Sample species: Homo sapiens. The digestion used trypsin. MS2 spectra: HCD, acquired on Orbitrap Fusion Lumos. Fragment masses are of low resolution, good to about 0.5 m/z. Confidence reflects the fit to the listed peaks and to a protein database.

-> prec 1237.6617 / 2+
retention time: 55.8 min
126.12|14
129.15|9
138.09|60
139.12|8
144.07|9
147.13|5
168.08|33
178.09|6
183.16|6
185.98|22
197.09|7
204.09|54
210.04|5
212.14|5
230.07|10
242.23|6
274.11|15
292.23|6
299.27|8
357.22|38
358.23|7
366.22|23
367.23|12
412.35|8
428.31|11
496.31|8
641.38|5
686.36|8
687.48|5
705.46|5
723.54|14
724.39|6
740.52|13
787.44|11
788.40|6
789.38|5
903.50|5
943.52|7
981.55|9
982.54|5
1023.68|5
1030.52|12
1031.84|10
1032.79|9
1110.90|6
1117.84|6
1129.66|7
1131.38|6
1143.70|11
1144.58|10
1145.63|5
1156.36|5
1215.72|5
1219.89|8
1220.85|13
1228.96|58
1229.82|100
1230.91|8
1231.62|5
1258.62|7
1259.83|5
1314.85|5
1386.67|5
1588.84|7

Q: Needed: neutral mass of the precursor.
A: 2473.309 Da, obtained as 2 × (m/z − 1.00728).

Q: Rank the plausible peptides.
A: QLGITKVFSNGADLSGVTEEAPLK
Match confidence: 0.99

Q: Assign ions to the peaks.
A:
* 129.15 = y1-H2O
* 147.13 = y1
* 299.27 = b3
* 357.22 = y3
* 358.23 = y3 iso1
* 412.35 = b4
* 428.31 = y4
* 496.31 = b5-NH3
* 641.38 = b6
* 686.36 = y6
* 723.54 = b7-NH3
* 724.39 = b7-NH3 iso1
* 740.52 = b7
* 787.44 = y7
* 788.40 = y7 iso1
* 943.52 = y9
* 981.55 = y19²⁺
* 1030.52 = y10
* 1143.70 = y11
* 1145.63 = b11
* 1228.96 = precursor-H2O²⁺
* 1258.62 = y12
* 1386.67 = y14
* 1588.84 = b16

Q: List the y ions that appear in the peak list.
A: y1, y3, y4, y6, y7, y9, y10, y11, y12, y14 and y19.

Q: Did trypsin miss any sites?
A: Count: 1. Location: after K6.

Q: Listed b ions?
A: b3, b4, b6, b7, b11 and b16.

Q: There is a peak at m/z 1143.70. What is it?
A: It is y11 at m/z 1143.70: the last 11 residues (LSGVTEEAPLK), charge 1+.